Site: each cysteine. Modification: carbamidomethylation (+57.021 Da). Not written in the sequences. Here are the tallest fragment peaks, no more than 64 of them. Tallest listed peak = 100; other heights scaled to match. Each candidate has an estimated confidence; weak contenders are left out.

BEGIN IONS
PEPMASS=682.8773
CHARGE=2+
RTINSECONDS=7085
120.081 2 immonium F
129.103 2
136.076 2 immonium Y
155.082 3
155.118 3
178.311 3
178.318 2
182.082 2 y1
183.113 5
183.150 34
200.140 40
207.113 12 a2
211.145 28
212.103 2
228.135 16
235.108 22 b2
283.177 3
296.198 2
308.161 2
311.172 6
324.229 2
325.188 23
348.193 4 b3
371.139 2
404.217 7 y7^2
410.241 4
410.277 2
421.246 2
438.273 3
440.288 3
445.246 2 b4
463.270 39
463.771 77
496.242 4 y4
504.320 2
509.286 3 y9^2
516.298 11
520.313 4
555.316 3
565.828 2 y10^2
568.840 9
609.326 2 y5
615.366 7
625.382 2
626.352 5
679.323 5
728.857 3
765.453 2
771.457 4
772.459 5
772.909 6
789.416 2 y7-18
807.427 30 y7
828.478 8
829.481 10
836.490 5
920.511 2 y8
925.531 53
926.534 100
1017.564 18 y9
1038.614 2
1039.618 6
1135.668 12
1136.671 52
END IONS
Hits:
- SFLPLPTIKDAY (prob. 99%)
PTMs: none | Chemical formula: C66H101N13O18 | Monoisotopic mass: 1363.7388 Da | Error: +0.9 ppm | Backbone bonds with an ion: 7 of 11 | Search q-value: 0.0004 | Protein: Basement membrane-specific heparan sulfate proteoglycan core protein (HSPG2, P98160) | Species: Homo sapiens | Precursor neutral mass: 1363.740 Da | Stretches of unproven order: S1-F2, P6-T7, K9-A11

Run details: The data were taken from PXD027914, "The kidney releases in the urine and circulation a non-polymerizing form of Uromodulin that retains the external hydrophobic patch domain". The specimen is from Homo sapiens. Recorded for this sample: method: Orbitrap Fusion Lumos, chymotrypsin digest, EThcD. The protein sample was treated with chymotrypsin for digestion. The peptide ions were fragmented by HCD.